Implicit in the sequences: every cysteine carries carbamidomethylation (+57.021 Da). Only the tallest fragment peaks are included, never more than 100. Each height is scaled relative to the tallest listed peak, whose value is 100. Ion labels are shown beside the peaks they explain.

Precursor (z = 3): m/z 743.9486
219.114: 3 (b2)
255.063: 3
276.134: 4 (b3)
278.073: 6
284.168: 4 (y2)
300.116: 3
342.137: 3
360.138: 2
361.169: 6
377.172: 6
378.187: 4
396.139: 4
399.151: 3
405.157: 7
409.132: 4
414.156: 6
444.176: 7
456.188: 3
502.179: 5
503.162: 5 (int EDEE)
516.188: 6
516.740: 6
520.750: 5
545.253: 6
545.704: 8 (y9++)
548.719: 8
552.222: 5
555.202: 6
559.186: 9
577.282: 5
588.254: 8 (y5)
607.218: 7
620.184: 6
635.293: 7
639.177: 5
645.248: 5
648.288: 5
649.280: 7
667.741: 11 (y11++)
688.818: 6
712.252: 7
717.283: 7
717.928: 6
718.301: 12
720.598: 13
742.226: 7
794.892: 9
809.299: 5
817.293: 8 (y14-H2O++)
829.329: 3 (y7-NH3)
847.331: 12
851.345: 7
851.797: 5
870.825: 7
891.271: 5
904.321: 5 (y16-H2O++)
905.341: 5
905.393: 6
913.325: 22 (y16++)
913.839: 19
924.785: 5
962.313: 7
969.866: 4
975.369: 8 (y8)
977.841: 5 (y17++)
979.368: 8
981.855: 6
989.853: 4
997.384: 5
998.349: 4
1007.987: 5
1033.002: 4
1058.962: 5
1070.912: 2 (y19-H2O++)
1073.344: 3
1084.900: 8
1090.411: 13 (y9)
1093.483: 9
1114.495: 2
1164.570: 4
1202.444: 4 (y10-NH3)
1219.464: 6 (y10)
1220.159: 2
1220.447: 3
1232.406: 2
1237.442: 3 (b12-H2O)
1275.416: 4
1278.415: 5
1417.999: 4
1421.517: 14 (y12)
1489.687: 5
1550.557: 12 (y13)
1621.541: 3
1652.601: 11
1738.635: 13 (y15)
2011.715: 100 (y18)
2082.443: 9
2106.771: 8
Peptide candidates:
1) AFGESSTESDEDEEEGCSHK - 99%
Modifications: only the fixed ones
Calculated monoisotopic mass: 2228.8288 Da
Mass error: -2.2 ppm
Intensity explained: 37%
Precursor neutral mass: 2228.824 Da

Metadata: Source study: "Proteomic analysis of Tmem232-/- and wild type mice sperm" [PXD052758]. The sample was sourced from Mus musculus. The sample: material: sperm from caudal epididymis; time: 8 weeks old; multiplexed genotypes: Tmem232 knockout and wild type. The peptides come from proteins digested with trypsin. Data were collected on timsTOF Pro. Where isotope peaks gave a fragment's charge, it was converted to its singly charged m/z.